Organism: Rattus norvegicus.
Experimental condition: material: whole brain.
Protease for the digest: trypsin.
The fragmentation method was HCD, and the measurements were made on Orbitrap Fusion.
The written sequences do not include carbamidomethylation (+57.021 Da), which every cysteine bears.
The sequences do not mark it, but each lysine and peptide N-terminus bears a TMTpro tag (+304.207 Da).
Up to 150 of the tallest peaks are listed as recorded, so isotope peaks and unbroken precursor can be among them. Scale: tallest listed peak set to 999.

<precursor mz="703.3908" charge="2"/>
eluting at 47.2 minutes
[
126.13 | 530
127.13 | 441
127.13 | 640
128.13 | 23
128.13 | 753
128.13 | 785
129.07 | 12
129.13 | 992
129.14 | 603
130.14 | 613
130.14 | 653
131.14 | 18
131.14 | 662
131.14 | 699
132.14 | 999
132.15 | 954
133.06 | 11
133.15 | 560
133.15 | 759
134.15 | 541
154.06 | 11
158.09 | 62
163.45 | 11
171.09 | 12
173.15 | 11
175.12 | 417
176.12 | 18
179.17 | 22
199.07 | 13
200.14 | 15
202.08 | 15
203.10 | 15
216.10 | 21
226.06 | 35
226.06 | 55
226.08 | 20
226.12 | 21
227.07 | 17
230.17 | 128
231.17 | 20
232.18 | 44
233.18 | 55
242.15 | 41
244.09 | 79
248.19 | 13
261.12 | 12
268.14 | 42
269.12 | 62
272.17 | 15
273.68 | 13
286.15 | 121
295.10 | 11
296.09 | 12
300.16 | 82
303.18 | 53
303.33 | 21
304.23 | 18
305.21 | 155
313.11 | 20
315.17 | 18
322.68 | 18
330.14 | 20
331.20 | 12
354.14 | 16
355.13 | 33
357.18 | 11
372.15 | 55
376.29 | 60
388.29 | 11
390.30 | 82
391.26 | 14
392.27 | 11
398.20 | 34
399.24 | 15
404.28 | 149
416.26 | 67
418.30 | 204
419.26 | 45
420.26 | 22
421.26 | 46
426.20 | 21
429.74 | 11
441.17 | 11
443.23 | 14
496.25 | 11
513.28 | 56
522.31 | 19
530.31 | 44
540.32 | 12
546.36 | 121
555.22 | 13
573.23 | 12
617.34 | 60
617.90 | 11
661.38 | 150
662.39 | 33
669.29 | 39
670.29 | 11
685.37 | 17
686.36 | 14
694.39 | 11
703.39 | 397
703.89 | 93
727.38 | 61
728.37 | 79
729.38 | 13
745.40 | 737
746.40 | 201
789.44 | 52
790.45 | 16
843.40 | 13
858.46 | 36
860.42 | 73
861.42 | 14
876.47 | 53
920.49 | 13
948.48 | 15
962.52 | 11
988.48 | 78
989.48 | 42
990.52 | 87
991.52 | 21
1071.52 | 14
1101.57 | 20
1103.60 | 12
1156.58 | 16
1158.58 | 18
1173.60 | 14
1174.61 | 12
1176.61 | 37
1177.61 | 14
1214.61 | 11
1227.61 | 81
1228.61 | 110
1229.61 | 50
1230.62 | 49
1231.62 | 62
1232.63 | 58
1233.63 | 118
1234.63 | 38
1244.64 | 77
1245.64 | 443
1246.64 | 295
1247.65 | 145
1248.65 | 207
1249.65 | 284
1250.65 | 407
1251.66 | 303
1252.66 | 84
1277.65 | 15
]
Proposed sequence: LQDQSNIQR (0.99)
Modifications: only the fixed ones; Monoisotopic mass: 1404.7646 Da; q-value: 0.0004; Observed mass: 1404.767 Da; Stretches of unproven order: none
Fragment assignments: 175.12 y1, 303.18 y2, 416.26 y3, 530.31 y4, 617.34 y5, 745.40 y6, 860.42 y7, 988.48 y8, 418.30 b1, 546.36 b2, 661.38 b3, 789.44 b4, 876.47 b5, 990.52 b6, 1103.60 b7, 158.09 y1-17, 286.15 y2-17, 399.24 y3-17, 513.28 y4-17, 727.38 y6-18, 728.37 y6-17, 843.40 y7-17, 858.46 b5-18, 390.30 a1, 962.52 a6, 694.39 parent-18(2+), 703.39 parent(2+), 202.08 int SN, 216.10 int QS, 242.15 int IQ, 244.09 int QD, 315.17 int SNI, 330.14 int QSN, 372.15 int QDQ, 443.23 int QSNI, 305.21 cleaved tag, 126.13 reporter ion, 127.13 reporter ion, 127.13 reporter ion, 128.13 reporter ion, 128.13 reporter ion, 128.13 reporter ion, 129.13 reporter ion, 129.14 reporter ion, 130.14 reporter ion, 130.14 reporter ion, 131.14 reporter ion, 131.14 reporter ion, 131.14 reporter ion, 132.14 reporter ion, 132.15 reporter ion, 133.15 reporter ion, 133.15 reporter ion, 134.15 reporter ion, 176.12 y1 isotope, 662.39 b3 isotope, 703.89 parent(2+) isotope, 729.38 y6-17 isotope, 746.40 y6 isotope, 790.45 b4 isotope, 861.42 y7 isotope, 989.48 y8 isotope, 991.52 b6 isotope